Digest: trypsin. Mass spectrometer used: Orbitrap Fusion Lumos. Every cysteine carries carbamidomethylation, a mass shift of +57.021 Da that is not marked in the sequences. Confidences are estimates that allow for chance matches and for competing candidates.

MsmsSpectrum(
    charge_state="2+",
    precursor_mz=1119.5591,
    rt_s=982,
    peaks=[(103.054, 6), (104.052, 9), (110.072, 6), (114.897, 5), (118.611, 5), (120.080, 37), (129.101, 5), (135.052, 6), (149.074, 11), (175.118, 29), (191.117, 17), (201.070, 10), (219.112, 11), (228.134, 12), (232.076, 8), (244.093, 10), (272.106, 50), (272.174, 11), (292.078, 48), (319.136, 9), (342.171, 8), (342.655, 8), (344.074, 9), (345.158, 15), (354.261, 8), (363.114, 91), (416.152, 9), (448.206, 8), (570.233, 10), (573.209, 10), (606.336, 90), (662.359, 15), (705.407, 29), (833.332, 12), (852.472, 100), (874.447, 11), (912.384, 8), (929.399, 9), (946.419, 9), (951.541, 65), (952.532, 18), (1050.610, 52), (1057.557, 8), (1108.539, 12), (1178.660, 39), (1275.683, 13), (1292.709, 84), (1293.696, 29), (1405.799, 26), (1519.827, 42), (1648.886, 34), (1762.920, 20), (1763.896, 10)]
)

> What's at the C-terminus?
R = arginine.

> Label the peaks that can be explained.
104.052 M immonium, 120.080 F immonium, 175.118 y1, 228.134 int(LN), 232.076 int(CA), 244.093 int(NE), 292.078 b2, 345.158 int(CAL), 363.114 b3, 573.209 b5-NH3, 606.336 y5, 705.407 y6, 833.332 b7, 852.472 y7, 929.399 b8-NH3, 946.419 b8, 951.541 y8, 1050.610 y9, 1178.660 y10, 1275.683 y11-NH3, 1292.709 y11, 1405.799 y12, 1519.827 y13, 1648.886 y14, 1762.920 y15

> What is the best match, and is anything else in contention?
1. MCALNENINQVVFVGNFLR: 0.99

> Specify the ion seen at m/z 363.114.
m/z: 363.114 | Ion: b3 | Description: the first 3 residues (MCA), charge 1+

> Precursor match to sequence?
-2.2 ppm, based on a calculated m/z of 1119.5615.

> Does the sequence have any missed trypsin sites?
The peptide contains none.